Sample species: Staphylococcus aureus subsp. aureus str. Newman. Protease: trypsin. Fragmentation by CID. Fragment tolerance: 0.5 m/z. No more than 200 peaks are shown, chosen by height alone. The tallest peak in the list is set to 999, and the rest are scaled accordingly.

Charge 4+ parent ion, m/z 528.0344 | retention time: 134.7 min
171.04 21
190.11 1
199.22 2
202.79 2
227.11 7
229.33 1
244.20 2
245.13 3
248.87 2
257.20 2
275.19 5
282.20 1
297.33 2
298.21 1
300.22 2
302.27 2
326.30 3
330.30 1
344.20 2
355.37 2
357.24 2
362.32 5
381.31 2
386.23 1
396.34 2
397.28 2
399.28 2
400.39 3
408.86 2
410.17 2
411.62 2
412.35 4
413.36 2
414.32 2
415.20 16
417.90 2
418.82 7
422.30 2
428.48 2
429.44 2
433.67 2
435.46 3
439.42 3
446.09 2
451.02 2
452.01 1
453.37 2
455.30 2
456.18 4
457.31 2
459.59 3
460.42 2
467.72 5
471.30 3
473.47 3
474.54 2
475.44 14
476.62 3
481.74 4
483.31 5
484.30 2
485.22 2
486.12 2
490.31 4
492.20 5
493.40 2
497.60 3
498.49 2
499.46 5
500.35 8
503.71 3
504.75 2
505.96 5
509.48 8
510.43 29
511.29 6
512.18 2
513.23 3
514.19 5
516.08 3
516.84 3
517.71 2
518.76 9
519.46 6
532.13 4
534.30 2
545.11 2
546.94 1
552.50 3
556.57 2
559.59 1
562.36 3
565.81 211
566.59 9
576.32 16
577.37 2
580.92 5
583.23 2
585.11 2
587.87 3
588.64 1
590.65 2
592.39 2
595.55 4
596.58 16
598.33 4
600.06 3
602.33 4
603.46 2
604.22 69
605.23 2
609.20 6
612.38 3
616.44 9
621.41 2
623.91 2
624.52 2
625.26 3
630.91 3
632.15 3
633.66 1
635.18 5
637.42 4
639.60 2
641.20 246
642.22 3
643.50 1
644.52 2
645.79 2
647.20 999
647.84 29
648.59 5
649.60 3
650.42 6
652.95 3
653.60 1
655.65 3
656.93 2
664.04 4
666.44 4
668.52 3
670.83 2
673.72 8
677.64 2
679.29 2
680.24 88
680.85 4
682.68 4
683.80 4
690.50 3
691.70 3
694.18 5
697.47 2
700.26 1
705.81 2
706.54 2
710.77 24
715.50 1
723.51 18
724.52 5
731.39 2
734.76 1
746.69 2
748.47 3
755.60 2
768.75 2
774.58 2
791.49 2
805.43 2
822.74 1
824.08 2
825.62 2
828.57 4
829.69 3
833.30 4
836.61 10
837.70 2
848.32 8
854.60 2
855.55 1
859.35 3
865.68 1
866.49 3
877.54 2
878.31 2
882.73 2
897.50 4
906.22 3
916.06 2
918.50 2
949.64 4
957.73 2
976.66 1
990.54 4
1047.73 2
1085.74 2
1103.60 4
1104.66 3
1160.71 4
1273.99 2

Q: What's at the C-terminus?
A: Lysine, K.

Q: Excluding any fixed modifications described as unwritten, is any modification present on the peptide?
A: Nope.

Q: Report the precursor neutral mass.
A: The neutral mass is 2108.108 Da, from (m/z − 1.00728) × 4.

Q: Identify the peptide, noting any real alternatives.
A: AVEDFKDLEIILFGDEKK - almost certain

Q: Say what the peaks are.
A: 171.04: b2+, 565.81: y14+++, 604.22: y15+++, 641.20: y16-H2O+++, 647.20: y16+++, 680.24: y17+++, 710.77: y12++

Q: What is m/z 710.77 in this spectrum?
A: m/z 710.77 is due to y12++, that is, the last 12 residues (DLEIILFGDEKK), charge 2+.

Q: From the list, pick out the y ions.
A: y12, y14, y15, y16 and y17.

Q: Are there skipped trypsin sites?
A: Yes, 2; the enzyme did not cut after K6 and K17.

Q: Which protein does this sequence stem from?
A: Phosphate acyltransferase (plsX, A6QGC9), residues 25 to 42.